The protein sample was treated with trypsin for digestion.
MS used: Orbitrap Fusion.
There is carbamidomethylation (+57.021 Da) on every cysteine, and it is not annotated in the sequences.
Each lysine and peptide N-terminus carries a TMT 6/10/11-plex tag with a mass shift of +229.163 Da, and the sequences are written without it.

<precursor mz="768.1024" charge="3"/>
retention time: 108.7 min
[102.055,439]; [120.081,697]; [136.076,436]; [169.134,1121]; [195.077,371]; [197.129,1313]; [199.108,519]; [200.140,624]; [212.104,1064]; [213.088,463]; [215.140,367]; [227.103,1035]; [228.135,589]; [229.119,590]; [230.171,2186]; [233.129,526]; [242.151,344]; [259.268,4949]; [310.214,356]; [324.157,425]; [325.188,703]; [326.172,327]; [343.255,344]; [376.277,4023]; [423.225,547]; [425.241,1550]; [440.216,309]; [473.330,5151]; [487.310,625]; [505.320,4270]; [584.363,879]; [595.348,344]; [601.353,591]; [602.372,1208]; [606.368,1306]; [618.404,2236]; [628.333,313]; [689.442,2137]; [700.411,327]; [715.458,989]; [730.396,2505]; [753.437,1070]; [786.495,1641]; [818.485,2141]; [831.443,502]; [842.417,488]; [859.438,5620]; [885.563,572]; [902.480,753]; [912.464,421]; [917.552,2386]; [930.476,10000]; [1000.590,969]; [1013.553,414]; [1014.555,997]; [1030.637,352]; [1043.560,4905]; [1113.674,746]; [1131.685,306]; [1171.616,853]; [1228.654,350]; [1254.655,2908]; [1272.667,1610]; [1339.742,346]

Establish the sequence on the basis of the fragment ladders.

The neutral mass calculated from the precursor m/z 768.1024 and charge 3+ is 2301.285 Da.

Take water plus a proton (19.018) as the start and read the y series from the C-terminus:
y1 376.277: +357.259 = K(+229.16)
y2 505.320: +129.043 = E
y3 618.404: +113.084 = L/I
y4 689.442: +71.038 = A
y5 818.485: +129.043 = E
y6 917.552: +99.067 = V
y7 1030.637: +113.085 = L/I
y8 1131.685: +101.048 = T
MH+ minus the last y ion: 1170.61 = a gap, left open

The b series goes from the N-terminus, and its starting value is a proton (1.007):
b1 343.255: +342.248 = L/I with the terminal +229.16
b3 487.310: +144.055 = possibly G + S (order not shown)
b4 601.353: +114.043 = N
b5 730.396: +129.043 = E
b6 859.438: +129.042 = E
b7 930.476: +71.038 = A
b8 1043.560: +113.084 = L/I
b9 1171.616: +128.056 = Q
b10 1272.667: +101.051 = T

These steps get as far as L[gap 144.055]NEEALQTLVEALEK, leaving the gaps open. Mass does not tell L from I, so L stands for either.

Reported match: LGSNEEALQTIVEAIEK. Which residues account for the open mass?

144.055: GS, 144.053 by calculation
Its calculated mass is 2301.283 Da, and the precursor gives 2301.285.

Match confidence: 0.99
Peak annotations: {"y1": 376.277, "y2": 505.320, "y3": 618.404, "y4": 689.442, "y5": 818.485, "y6": 917.552, "y7": 1030.637, "y8": 1131.685, "b1": 343.255, "b3": 487.310, "b4": 601.353, "b5": 730.396, "b6": 859.438, "b7": 930.476, "b8": 1043.560, "b9": 1171.616, "b10": 1272.667, "y8-H2O": 1113.674, "b6-NH3": 842.417, "b7-H2O": 912.464, "b10-H2O": 1254.655, "a6": 831.443, "a7": 902.480, "int(TI-H2O)": 197.129, "int(TI)": 215.140, "int(VE)": 229.119, "int(LQ)": 242.151, "imm(E)": 102.055, "tag ion": 230.171}